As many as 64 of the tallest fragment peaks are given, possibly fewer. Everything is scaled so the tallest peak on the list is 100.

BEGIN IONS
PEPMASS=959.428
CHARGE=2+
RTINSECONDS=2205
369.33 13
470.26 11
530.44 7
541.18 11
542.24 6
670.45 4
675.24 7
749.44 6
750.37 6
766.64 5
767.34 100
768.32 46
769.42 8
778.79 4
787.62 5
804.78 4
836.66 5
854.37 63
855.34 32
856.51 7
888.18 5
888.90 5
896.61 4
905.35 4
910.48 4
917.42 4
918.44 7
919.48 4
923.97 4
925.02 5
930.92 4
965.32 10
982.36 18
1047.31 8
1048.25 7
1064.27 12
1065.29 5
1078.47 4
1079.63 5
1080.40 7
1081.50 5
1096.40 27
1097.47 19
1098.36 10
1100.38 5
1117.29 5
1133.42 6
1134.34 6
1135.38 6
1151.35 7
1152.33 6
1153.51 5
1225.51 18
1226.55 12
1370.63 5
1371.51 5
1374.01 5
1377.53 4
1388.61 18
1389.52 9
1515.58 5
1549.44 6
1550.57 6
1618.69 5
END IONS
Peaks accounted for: 369.33 y3 | 470.26 y4 | 541.18 y5 | 670.45 y6 | 767.34 y7 | 854.37 y8 | 982.36 y9 | 1096.40 y10 | 1225.51 y11 | 1388.61 y12 | 923.97 y17^2 | 1064.27 b10 | 1151.35 b11 | 1377.53 b13 | 1549.44 b15 | 749.44 y7-H2O | 965.32 y9-NH3 | 1078.47 y10-H2O | 1370.63 y12-H2O | 1371.51 y12-NH3 | 675.24 b7-H2O | 918.44 b9-H2O | 1047.31 b10-NH3 | 1133.42 b11-H2O | 1134.34 b11-NH3 | 1618.69 b16-H2O | 768.32 y7 iso1 | 855.34 y8 iso1 | 919.48 b9-H2O iso1 | 1065.29 b10 iso1 | 1097.47 y10 iso1 | 1152.33 b11 iso1 | 1226.55 y11 iso1 | 1389.52 y12 iso1 | 1550.57 b15 iso1
Suggested sequence: AASDGQYENQSPEATSPR[Label:13C(6)15N(4)]
How sure: high, 99%
Close rivals: none found
Elemental formula: C71[13C]6H118N20[15N]4O33 | Calculated mass: 1916.8376 Da | Matched intensity: 77% | Bonds covered: 11 of 17 | Source protein: Tensin-1 (TNS1, Q9HBL0) | Measured neutral mass: 1916.841 Da | Residues whose order the peaks leave open: A2-Q6, S16-R18

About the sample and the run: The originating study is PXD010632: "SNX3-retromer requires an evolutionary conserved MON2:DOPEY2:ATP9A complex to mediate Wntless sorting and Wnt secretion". This one is from Homo sapiens. Conditions of this sample: strain: RPE-1; material: cell lysate; extract: GFP nanotrap immunoprecipitation; silac channels: GFP (light), GFP-SNX3 (medium), GFP-SNX12 (heavy). The peptides result from digestion with trypsin. Instrument: LTQ Orbitrap Velos (fragmentation by CID). MS2 resolution: low (0.5 m/z tolerance).